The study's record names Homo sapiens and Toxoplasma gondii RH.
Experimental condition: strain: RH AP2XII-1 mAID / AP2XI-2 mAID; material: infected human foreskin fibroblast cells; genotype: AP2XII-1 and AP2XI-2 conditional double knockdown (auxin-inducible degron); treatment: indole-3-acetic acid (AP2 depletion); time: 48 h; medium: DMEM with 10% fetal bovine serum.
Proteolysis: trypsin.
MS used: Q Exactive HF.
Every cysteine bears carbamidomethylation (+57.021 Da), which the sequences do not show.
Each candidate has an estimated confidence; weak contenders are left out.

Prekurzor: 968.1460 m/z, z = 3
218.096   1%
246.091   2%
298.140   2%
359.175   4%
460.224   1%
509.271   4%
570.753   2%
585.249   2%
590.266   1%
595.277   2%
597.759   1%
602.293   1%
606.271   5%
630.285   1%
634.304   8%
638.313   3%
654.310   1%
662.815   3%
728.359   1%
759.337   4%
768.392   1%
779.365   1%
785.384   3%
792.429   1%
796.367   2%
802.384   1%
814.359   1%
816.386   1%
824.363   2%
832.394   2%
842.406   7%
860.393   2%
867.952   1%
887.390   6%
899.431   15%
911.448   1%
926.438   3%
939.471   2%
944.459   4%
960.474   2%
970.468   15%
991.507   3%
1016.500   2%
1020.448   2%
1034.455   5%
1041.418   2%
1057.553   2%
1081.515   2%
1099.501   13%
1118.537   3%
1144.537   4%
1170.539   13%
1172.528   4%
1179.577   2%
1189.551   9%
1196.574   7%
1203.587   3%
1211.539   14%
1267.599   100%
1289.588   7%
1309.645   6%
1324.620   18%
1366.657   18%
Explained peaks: 509.271 (y5+); 638.313 (y6+ +E); 785.384 (y7+ +F); 842.406 (y8+ +G); 899.431 (y9+ +G); 970.468 (y10+ +A); 1099.501 (y11+ +E); 1170.539 (y12+ +A); 1267.599 (y13+ +P); 634.304 (y13++); 1366.657 (y14+ +V); 246.091 (b2+ +NM); 359.175 (b3+ +I); 460.224 (b4+ +T); 1041.418 (b10+); 1211.539 (b12+ +VA); 1324.620 (b13+ +L); 1081.515 (y11-H2O+); 991.507 (y20-NH3++); 887.390 (b9-NH3+); 218.096 (a2+); 298.140 (internal PAE)
Ranking:
1. NMITGTSQADVALLVVPAEAGGFEGAFSK plus a sodium ion in place of a proton (+21.982 Da), site not determined, fairly confident
Protein match: Elongation factor 1-alpha (BN1205_013060, A0A0F7US18); Residues: 101-129